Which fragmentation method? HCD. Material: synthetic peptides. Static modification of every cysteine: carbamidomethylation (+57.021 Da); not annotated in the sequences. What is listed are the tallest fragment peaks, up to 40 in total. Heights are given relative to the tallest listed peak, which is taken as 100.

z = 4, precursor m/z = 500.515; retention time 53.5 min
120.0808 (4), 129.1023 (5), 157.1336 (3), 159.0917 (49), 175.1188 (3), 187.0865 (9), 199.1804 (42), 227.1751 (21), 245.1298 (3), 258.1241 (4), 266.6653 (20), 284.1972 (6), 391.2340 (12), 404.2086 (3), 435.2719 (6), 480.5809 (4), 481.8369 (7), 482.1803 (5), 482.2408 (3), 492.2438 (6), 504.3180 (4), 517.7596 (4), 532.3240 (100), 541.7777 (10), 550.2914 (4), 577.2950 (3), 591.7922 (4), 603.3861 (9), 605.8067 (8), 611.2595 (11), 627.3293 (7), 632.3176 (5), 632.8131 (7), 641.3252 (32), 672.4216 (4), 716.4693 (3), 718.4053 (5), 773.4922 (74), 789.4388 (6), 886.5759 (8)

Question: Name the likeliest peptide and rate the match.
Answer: HCEALKLMVQAWPFLR - high

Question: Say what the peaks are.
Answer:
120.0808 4 imm(F)
129.1023 5 unknown
157.1336 3 unknown
159.0917 49 imm(W)
175.1188 3 y1
187.0865 9 unknown
199.1804 42 unknown
227.1751 21 unknown
245.1298 3 internal LM
258.1241 4 internal AW
266.6653 20 y4++
284.1972 6 unknown
391.2340 12 unknown
404.2086 3 b10+++
435.2719 6 y3
480.5809 4 unknown
481.8369 7 unknown
482.1803 5 unknown
482.2408 3 unknown
492.2438 6 b8++
504.3180 4 unknown
517.7596 4 unknown
532.3240 100 y4
541.7777 10 b9++
550.2914 4 unknown
577.2950 3 unknown
591.7922 4 unknown
603.3861 9 unknown
605.8067 8 b10++
611.2595 11 b5
627.3293 7 unknown
632.3176 5 b11-H2O++
632.8131 7 b11-NH3++
641.3252 32 b11++
672.4216 4 unknown
716.4693 3 unknown
718.4053 5 y5
773.4922 74 unknown
789.4388 6 y6
886.5759 8 unknown

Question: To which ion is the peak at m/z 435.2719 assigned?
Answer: The peak at m/z 435.2719 is the ion y3, which here means the last 3 residues (FLR), charge 1+.